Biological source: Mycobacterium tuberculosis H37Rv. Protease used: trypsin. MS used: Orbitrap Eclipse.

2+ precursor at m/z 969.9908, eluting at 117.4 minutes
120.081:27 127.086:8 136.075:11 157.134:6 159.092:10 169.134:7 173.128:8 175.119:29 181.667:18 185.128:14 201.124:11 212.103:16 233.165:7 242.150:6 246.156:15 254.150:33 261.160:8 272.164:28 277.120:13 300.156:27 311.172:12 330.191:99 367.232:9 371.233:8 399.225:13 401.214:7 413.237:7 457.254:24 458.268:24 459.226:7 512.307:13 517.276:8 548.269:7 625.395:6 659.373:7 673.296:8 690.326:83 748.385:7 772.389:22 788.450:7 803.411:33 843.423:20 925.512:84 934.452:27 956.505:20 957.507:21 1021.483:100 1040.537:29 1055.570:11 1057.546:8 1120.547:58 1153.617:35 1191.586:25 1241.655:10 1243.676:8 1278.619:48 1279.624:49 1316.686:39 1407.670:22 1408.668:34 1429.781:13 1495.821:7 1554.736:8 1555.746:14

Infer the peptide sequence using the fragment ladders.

The precursor sits at m/z 969.9908 with charge 2+, so the neutral mass is 1937.967 Da.

We read the y series from the C-terminus, starting from water plus a proton (19.018):
y1 175.119: +156.101 = R
y2 246.156: +71.037 = A
y(n) 690.326: +444.170 = an unread stretch
y(n) 803.411: +113.085 = L/I
y(n) 934.452: +131.041 = M
y(n) 1021.483: +87.031 = S
y(n) 1120.547: +99.064 = V
y(n) 1191.586: +71.039 = A
y(n) 1278.619: +87.033 = S
y(n) 1407.670: +129.051 = E
y(n) 1554.736: +147.066 = F
Last y ion to MH+: 384.24 = an unread stretch

Here is the b series, read from the N-terminus and starting from a proton (1.007):
b2 185.128: +184.121 = a gap that could be A + L/I
b3 272.164: +87.036 = S
b(n) 748.385: +476.221 = an unread stretch

The complement of y 1554.736 lies 113.08 from b 272.164: L/I

From these steps alone: (184.121 Da)SLFESAVSML(444.170 Da)AR. Leu and Ile weigh the same, so both are written L.

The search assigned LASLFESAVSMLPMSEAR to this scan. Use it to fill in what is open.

184.121 = LA (calculated 184.121)
444.170 = PMSE (calculated 444.168)
Calculated mass 1937.959 Da; observed 1937.967 Da.

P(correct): 99%
Identified fragments:
120.081 → imm(F)
157.134 → a2
173.128 → internal SL-28
175.119 → y1
185.128 → b2
201.124 → internal SL
233.165 → internal LF-28
246.156 → y2
254.150 → b3-18
261.160 → internal LF
272.164 → b3
277.120 → internal FE
367.232 → b4-18
673.296 → y6-17
690.326 → y6
748.385 → b7
803.411 → y7
934.452 → y8
1021.483 → y9
1120.547 → y10
1191.586 → y11
1278.619 → y12
1279.624 → y12 13C
1407.670 → y13
1408.668 → y13 13C
1554.736 → y14
1555.746 → y14 13C
Likely interfering peptide: QAPNVFSVDGPVTTGPVWVLAGFGAQHR, 3+, precursor 969.84. Ions: y7 772.389, y8 843.423, y9 956.505, y10 1055.570, y11 1241.655